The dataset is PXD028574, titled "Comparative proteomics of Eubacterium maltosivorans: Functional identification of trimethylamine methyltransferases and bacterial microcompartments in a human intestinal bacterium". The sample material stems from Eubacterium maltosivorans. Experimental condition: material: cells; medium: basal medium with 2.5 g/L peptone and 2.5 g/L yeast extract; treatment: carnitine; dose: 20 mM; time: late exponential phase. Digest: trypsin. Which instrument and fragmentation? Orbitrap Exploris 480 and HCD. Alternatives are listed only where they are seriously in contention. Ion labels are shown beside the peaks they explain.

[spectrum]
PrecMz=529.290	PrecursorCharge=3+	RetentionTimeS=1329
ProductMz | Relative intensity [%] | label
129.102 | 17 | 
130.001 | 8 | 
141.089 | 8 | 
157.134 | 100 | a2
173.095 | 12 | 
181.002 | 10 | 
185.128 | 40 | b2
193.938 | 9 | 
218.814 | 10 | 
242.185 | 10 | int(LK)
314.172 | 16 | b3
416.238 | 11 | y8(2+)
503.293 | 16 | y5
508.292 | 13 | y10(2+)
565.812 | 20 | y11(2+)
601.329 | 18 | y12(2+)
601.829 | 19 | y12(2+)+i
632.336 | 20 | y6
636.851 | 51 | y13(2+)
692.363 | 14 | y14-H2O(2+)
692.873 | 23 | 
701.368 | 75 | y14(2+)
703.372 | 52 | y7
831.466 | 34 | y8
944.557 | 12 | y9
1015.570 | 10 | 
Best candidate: ALEAADALKAEGISAR
P(correct): 0.99
Other possibilities: n/a
PTMs: none
Molecular formula: C67H116N20O24
Theoretical neutral mass: 1584.8471 Da
Explained intensity: 83%
Bond coverage: 10 of 15
Protein: Transketolase (CPZ25_010840, A0A4P9CAR2)
Residues: 203-218
Taxon: Eubacterium maltosivorans
Neutral mass: 1584.848 Da
Order not shown by the fragments: A1-L2, G12-R16